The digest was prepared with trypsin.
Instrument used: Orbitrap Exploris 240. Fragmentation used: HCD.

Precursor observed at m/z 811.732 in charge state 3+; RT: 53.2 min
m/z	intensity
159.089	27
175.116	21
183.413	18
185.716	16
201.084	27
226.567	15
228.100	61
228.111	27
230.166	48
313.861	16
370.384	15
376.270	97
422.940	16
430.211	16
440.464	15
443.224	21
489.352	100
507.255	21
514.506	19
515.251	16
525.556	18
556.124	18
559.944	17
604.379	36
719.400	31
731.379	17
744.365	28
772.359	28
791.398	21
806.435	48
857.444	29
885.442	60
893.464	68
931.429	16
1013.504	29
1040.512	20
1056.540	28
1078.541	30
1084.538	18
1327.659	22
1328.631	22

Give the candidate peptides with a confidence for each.
SRTPGSWLQAEAAGQSSDDIK[TMT6plex]
Estimated probability: 0.99

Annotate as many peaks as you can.
immonium W at 159.089 | internal AE at 201.084 | whole tag at 230.166 | y1 at 376.270 | b8++ at 443.224 | y2 at 489.352 | b9++ at 507.255 | internal SWLQ at 515.251 | y3 at 604.379 | y4 at 719.400 | a7 at 744.365 | b7 at 772.359 | y5 at 806.435 | a8 at 857.444 | b8 at 885.442 | y6 at 893.464 | b9 at 1013.504 | a10 at 1056.540 | y8 at 1078.541 | b10 at 1084.538

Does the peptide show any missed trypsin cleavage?
It contains 1, located after R2.

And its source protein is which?
WAS/WASL-interacting protein family member 3 (Wipf3, P0C7L0), residues 451 to 471.

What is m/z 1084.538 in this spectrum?
The peak at m/z 1084.538 belongs to b10, i.e. the first 10 residues (SRTPGSWLQA), charge 1+.

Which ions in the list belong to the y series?
y1, y2, y3, y4, y5, y6 and y8.